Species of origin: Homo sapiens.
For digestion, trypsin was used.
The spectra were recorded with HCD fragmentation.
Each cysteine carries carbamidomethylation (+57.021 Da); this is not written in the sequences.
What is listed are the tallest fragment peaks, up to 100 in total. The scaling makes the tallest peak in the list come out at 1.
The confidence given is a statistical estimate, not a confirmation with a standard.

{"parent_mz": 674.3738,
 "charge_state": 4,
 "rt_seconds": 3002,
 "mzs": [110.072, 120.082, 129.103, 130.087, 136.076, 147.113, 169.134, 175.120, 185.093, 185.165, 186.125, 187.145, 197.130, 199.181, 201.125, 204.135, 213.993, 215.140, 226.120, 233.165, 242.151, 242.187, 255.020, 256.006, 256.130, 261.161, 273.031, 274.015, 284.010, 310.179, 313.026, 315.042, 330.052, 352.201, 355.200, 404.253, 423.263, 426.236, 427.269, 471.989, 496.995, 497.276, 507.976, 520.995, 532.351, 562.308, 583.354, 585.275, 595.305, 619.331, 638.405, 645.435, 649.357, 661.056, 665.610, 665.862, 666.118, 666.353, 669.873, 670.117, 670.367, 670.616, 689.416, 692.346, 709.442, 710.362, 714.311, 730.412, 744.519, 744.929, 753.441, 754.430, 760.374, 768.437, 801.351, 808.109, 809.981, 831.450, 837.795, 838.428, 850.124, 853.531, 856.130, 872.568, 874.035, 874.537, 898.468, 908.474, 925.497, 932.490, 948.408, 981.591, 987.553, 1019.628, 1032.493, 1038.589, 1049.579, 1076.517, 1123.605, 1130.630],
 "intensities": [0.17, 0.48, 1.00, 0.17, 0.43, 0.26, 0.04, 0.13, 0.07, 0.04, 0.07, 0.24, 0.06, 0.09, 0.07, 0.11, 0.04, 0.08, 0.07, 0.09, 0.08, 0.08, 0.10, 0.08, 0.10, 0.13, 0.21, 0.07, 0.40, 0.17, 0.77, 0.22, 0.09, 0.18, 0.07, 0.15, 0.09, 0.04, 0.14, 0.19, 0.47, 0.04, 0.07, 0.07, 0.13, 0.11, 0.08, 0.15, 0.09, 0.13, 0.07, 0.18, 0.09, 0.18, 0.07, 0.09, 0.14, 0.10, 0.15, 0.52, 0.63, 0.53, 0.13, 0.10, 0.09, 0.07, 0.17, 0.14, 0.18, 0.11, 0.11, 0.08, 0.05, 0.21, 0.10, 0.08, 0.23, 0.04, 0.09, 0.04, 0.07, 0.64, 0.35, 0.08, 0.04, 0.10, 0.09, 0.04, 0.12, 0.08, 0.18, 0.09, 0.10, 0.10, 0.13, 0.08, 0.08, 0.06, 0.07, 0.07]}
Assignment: KGSYYDSFKLQTKEFQVLKSLGK
Probability: 0.99
Modified residues: none | Formula: C125H196N30O36 | Explained intensity: 45% | Species: Homo sapiens
Annotation: immonium F at 120.08; y1-H2O at 129.10; y1-NH3 at 130.09; immonium Y at 136.08; y1 at 147.11; b2 at 186.13; y2 at 204.14; b3-NH3 at 256.13; y4 at 404.25; y5 at 532.35; b10++ at 595.31; y6 at 645.44; y17+++ at 661.06; precursor-H2O++++ at 669.87; precursor-NH3++++ at 670.12; precursor-NH3++++ 13C at 670.37; precursor-NH3++++ 13C2 at 670.62; y12++ at 689.42; b6 at 714.31; y13-NH3++ at 744.93; y13++ at 753.44; b7 at 801.35; y20+++ at 808.11; y14++ at 809.98; b14++ at 838.43; b22+++ at 850.12; y22+++ at 856.13; y8 at 872.57; y15++ at 874.04; b8 at 948.41; y9 at 1019.63; b9 at 1076.52